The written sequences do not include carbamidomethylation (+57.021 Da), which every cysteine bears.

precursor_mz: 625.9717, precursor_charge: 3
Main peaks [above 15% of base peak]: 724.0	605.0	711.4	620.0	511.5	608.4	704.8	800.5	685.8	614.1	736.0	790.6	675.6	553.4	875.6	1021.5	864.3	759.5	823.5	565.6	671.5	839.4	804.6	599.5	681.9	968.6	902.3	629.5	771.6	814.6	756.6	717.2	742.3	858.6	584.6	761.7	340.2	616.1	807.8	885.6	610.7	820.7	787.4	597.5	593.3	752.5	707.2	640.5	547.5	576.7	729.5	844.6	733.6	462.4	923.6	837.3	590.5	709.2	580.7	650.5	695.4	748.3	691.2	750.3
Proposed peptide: M[Oxidation]EEHEETVAEKLVSTK (confidence 90%)
PTMs: oxidation on M1
Calculated mass: 1874.8932 Da
Error: +0.1 ppm
Backbone bonds with an ion: 8 of 15
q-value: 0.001
Organism: Pogona vitticeps
Observed mass: 1874.893 Da
Peak labels:
547.5 → y5
620.0 → precursor-H2O+++
675.6 → y6
736.0 → y13++
771.6 → b13++
800.5 → y14++
804.6 → y7
875.6 → y8
902.3 → b7

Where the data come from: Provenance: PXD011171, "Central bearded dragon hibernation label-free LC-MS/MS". The biological source of the sample is Pogona vitticeps. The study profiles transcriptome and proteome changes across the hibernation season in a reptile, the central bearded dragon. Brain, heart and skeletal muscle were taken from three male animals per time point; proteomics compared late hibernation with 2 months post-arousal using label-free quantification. Tissue homogenized in RIPA buffer with protease inhibitors, trypsin digestion, nanoLC C18 60 min gradient, Orbitrap Fusion Lumos positive DDA, HCD with ion-trap MS2, label-free quantification, Mascot search. The proteins had been digested by trypsin. The instrument used was Orbitrap Fusion Lumos. MS2 resolution: low (0.5 m/z tolerance).